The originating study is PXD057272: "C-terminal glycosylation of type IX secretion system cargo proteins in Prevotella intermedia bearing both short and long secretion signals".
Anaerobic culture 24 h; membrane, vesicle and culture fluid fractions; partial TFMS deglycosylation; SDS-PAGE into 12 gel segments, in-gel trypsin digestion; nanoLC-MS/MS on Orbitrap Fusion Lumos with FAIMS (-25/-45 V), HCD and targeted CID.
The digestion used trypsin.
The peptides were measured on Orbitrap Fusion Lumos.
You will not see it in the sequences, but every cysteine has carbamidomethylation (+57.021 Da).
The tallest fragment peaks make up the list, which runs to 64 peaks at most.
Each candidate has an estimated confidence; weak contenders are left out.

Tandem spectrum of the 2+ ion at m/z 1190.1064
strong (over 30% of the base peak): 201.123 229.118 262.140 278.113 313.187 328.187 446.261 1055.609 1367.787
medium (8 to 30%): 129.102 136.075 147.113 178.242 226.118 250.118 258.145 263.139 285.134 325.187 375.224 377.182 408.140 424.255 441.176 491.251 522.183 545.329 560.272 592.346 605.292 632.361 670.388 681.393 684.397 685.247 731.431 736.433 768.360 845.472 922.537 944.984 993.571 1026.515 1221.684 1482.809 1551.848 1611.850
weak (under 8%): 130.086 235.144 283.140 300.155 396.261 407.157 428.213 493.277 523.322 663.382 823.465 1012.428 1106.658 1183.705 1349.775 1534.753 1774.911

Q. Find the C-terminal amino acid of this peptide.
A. That is lysine (K).

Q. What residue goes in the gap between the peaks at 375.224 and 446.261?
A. The spacing of 71.037 matches alanine (A), whose residue mass is 71.037.

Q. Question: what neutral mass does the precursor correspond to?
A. 2378.198 Da = 2 × (m/z − 1.00728).

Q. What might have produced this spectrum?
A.
* DIVYNYEDPSKPINVSVAIDK (near certain)

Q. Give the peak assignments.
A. {"147.113": "y1", "262.140": "y2", "375.224": "y3", "446.261": "y4", "545.329": "y5", "632.361": "y6", "731.431": "y7", "845.472": "y8", "1055.609": "y10", "1183.705": "y11", "1367.787": "y13", "684.397": "y13++", "1482.809": "y14", "1611.850": "y15", "1774.911": "y16", "944.984": "y17++", "1026.515": "y18++", "229.118": "b2", "328.187": "b3", "491.251": "b4", "605.292": "b5", "768.360": "b6", "1012.428": "b8", "1534.753": "b13", "129.102": "y1-H2O", "130.086": "y1-NH3", "1349.775": "y13-H2O", "201.123": "a2", "235.144": "internal-VY-CO", "250.118": "internal-YN-CO", "258.145": "internal-SVA", "263.139": "internal-VY", "278.113": "internal-YN", "300.155": "internal-AID", "313.187": "internal-PSK", "325.187": "internal-PIN", "377.182": "internal-VYN", "407.157": "internal-NYE", "408.140": "internal-YED", "424.255": "internal-PINV", "428.213": "internal-DPSK", "441.176": "internal-YNY", "522.183": "internal-NYED", "523.322": "internal-PSKPI", "136.075": "Imm-Y"}

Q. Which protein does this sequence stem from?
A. MCE family protein (CTM58_01165, A0A2G9IFW0), residues 69 to 89; the same sequence is also encoded elsewhere (other genes: 11).